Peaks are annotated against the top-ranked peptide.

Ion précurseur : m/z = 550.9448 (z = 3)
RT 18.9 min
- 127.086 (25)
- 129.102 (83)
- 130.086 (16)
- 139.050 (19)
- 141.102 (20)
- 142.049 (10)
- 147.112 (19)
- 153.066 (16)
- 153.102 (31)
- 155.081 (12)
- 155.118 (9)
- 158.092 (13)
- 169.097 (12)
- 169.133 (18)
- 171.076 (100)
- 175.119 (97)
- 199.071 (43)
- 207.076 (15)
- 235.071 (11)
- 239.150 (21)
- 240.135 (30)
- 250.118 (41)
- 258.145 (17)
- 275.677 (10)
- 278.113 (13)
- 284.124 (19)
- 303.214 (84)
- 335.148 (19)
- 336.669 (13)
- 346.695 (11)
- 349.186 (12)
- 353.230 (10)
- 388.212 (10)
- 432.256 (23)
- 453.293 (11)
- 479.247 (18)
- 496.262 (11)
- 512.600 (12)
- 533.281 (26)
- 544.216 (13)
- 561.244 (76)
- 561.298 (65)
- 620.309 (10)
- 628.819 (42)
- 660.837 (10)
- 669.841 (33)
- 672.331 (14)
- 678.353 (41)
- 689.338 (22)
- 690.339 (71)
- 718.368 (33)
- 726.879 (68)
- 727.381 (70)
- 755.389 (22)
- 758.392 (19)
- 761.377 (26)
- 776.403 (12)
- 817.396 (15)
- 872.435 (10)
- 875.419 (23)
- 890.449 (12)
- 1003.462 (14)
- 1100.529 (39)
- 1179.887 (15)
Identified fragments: y1 +R = 175.119; y2 +K = 303.214; y3 +E = 432.256; y4 +E = 561.298; y5 +E = 690.339; y6 +A = 761.377; y7 +N = 875.419; y9 +PQ = 1100.529; y10(2+) +R = 628.819; y11(2+) +V = 678.353; y12(2+) +P = 726.879; y13(2+) +G = 755.389; b1 +(+26.02)-D = 142.049; b2 +G = 199.071; b7 = 776.403; b8 +N = 890.449; y1-NH3 = 158.092; y5-H2O = 672.331; y5-H2O(2+) = 336.669; y10-NH3(2+) = 620.309; y11-NH3(2+) = 669.841; y12-NH3(2+) = 718.368; b3-H2O = 278.113; b5-H2O = 533.281; b7-H2O = 758.392; b8-H2O = 872.435; a2 = 171.076; int GP-CO = 127.086; int GP = 155.081; int EK-H2O = 240.135; int EK = 258.145; int PVR = 353.230; int RPQN = 496.262; y12(2+) M+1 = 727.381
Potential peptides:
1. (+26.02)-DGPVRPQNAEEEKR: 90%
Modified residues: an acetaldehyde adduct on the N-terminus | Precursor error: +0.3 ppm | Intensity explained: 65% | Bond coverage: 12 of 13 | From protein: Zinc transporter SLC39A7 (SLC39A7, Q92504) | Precursor neutral mass: 1649.813 Da

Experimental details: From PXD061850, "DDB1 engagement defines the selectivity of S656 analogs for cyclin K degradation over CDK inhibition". Species: Homo sapiens. The study characterises S656, a molecular glue degrader that drives CRL4-dependent degradation of cyclin K, found in a phenotypic screen of primary acute myeloid leukemia specimens. Whole-proteome mass spectrometry compared OCI-AML5 cells treated for 5 hours with 8 µM S656 or DMSO vehicle in biological triplicate. The sample: strain: OCI-AML5; material: cells. The proteins had been digested by trypsin. The spectra come from Q Exactive HF, and fragmentation was by HCD.